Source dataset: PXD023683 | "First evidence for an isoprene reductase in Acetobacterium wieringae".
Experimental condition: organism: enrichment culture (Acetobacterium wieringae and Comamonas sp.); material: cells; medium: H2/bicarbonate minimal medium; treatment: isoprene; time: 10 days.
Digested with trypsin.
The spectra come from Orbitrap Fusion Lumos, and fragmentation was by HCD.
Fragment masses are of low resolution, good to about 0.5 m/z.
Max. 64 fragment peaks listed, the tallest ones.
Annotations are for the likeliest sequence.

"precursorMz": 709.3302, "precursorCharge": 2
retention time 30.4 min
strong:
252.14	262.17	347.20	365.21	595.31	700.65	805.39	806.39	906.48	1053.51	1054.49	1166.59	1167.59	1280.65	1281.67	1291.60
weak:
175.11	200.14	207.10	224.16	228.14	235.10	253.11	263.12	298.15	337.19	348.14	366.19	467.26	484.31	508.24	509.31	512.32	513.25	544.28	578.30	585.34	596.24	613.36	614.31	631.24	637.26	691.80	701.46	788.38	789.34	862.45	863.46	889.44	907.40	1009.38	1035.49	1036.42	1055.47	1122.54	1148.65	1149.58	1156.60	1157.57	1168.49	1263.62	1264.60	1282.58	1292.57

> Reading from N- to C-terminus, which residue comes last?
R, arginine.

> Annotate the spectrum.
- y1 +R, 175.11
- y2 +S, 262.17
- y4 +MD, 508.24
- y5 +E, 637.26
- y7 +PA, 805.39
- y8 +T, 906.48
- y9 +F, 1053.51
- y10 +I, 1166.59
- y11 +N, 1280.65
- b2 +HN, 252.14
- b3 +I, 365.21
- b4 +F, 512.32
- b5 +T, 613.36
- b10, 1156.60
- y7-NH3, 788.38
- y8-NH3, 889.44
- y9-H2O, 1035.49
- y10-H2O, 1148.65
- y11-NH3, 1263.62
- b2-NH3, 235.10
- b3-H2O, 347.20
- b5-H2O, 595.31
- a2, 224.16
- a3, 337.19
- a4, 484.31
- a5, 585.34
- precursor-H2O++, 700.65
- b3 M+1, 366.19
- b4 M+1, 513.25
- b5 M+1, 614.31
- y7-NH3 M+1, 789.34
- y7 M+1, 806.39
- y8 M+1, 907.40
- y9 M+1, 1054.49
- b10 M+1, 1157.57
- y10 M+1, 1167.59
- y11-NH3 M+1, 1264.60
- y11 M+1, 1281.67

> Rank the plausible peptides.
HNIFTPAEMDSR
ID confidence: 99%

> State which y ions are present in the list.
y1, y2, y4, y5, y7, y8, y9, y10 and y11.